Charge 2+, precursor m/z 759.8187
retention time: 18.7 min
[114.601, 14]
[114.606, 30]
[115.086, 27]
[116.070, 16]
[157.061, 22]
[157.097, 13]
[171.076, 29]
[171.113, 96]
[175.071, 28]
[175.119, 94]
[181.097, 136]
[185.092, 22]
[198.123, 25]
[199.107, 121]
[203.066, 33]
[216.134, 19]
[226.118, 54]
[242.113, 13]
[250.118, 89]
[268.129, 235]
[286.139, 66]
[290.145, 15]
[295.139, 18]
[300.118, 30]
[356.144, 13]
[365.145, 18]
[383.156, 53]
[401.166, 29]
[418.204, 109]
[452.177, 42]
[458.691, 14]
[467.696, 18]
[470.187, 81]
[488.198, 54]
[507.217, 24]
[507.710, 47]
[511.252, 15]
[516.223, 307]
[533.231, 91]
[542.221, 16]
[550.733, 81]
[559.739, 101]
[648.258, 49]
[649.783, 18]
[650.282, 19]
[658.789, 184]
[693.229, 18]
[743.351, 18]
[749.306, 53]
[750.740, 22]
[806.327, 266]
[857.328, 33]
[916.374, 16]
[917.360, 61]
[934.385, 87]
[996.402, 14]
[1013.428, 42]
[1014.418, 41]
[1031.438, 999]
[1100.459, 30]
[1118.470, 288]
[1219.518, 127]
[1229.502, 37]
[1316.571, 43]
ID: SDPTSPQGTDDQDR
ID confidence: almost certain
PTMs: none | Chemical formula: C58H91N19O29 | Precursor error: -0.1 ppm | Bonds covered: 12 of 13 | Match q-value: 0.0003 | Observed mass: 1517.623 Da | Cleavage: one end was not made by the enzyme | Order taken from the database: S1-D2
Peak identities: 175.119 (y_1), 290.145 (y_2), 418.204 (y_3), 533.231 (y_4), 648.258 (y_5), 749.306 (y_6), 806.327 (y_7), 934.385 (y_8), 467.696 (y_8 2+), 1031.438 (y_9), 516.223 (y_9 2+), 1118.470 (y_10), 559.739 (y_10 2+), 1219.518 (y_11), 1316.571 (y_12), 658.789 (y_12 2+), 203.066 (b_2), 300.118 (b_3), 401.166 (b_4), 488.198 (b_5), 916.374 (y_8-H2O), 917.360 (y_8-NH3), 458.691 (y_8-H2O 2+), 1013.428 (y_9-H2O), 1014.418 (y_9-NH3), 507.217 (y_9-H2O 2+), 507.710 (y_9-NH3 2+), 1100.459 (y_10-H2O), 550.733 (y_10-H2O 2+), 649.783 (y_12-H2O 2+), 383.156 (b_4-H2O), 470.187 (b_5-H2O), 175.071 (a_2), 157.097 (int. SP-CO), 171.113 (int. PT-CO), 181.097 (int. PT-H2O), 185.092 (int. SP), 198.123 (int. PQ-CO), 199.107 (int. PT), 226.118 (int. PQ), 268.129 (int. PTS-H2O), 286.139 (int. PTS), 511.252 (int. PTSPQ), 650.282 (y_12-H2O 2+ iso1)

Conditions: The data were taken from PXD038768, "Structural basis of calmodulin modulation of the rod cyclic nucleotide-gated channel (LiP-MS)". Source species: Bos taurus. Experimental condition: material: rod outer segment membranes. The peptides result from digestion with trypsin. Recorded with HCD fragmentation (instrument: Orbitrap Exploris 480).